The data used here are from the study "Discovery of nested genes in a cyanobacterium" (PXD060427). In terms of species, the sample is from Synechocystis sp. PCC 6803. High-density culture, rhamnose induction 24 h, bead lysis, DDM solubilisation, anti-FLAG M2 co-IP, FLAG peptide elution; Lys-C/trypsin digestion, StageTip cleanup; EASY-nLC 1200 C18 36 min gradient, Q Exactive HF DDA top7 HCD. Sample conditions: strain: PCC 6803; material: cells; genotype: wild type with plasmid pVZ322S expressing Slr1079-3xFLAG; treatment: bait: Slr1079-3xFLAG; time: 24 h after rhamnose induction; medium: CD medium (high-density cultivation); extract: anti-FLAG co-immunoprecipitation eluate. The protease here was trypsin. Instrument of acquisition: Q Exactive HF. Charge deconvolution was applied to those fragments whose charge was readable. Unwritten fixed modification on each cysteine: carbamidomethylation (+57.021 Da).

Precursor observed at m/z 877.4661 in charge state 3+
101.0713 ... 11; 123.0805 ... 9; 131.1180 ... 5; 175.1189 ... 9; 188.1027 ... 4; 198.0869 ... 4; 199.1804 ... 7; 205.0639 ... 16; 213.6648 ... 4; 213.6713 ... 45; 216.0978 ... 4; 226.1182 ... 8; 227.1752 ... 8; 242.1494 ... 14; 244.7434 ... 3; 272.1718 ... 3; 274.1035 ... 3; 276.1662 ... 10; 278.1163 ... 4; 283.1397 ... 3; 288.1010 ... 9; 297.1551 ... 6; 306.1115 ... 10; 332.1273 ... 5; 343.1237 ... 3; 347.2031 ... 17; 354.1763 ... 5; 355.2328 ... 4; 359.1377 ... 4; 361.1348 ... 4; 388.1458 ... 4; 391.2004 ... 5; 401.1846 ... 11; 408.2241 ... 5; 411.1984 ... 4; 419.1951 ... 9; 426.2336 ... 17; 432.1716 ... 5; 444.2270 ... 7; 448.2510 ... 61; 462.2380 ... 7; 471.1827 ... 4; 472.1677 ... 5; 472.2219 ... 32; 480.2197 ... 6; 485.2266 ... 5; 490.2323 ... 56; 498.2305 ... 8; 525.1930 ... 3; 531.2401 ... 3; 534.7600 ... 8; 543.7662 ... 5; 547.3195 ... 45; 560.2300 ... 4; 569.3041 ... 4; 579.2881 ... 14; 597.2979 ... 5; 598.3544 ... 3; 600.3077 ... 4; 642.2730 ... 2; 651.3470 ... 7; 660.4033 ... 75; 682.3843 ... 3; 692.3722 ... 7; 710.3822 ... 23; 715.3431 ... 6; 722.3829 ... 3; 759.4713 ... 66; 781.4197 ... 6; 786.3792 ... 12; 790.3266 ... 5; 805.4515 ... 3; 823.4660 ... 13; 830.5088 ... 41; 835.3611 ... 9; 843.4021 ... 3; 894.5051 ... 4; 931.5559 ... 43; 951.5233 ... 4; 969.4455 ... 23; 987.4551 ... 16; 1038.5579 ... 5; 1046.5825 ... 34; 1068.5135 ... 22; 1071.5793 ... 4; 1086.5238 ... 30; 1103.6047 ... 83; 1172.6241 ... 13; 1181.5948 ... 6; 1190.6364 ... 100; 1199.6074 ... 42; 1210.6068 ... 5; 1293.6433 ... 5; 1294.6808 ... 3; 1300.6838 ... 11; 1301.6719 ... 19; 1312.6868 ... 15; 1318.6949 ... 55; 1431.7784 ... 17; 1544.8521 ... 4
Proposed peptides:
  M(+15.99)GTLAPQAGGSVLIQSGDTAVLVTATR: confident, 99%
Modifications: oxidation on M1 | Calculated mass: 2629.3745 Da | Backbone bonds with an ion: 23 of 26 | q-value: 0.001 | Neutral mass: 2629.376 Da
Ion assignments:
101.07 Q immonium
175.12 y1
188.10 internal-QS-28
198.09 internal-QS-18
199.18 internal-LI-28
205.06 b2
216.10 internal-QS
226.12 internal-PQ
227.18 internal-LI
242.15 internal-IQ
274.10 internal-GDT
276.17 y2
278.12 a3
288.10 b3-18
297.16 internal-APQ
306.11 b3
347.20 y3
354.18 internal-PQAG
355.23 internal-LIQ
361.13 internal-SGDT
388.15 internal-QSGD
391.20 a4
401.18 b4-18
411.20 internal-PQAGG
419.20 b4
426.23 b5-64
448.25 y4
462.24 a5
472.22 b5-18
490.23 b5
498.23 internal-PQAGGS
547.32 y5
651.35 b7-64
660.40 y6
715.34 b7
722.38 b8-64
759.47 y7
786.38 b8
830.51 y8
843.40 b9
931.56 y9
969.45 b11-18
987.46 b11
1046.58 y10
1068.51 b12-18
1086.52 b12
1103.60 y11
1172.62 y12-18
1181.59 b13-18
1190.64 y12
1199.61 b13
1294.68 b14-18
1300.68 y13-18
1301.67 y13-17
1312.69 b14
1318.69 y13
1431.78 y14
1544.85 y15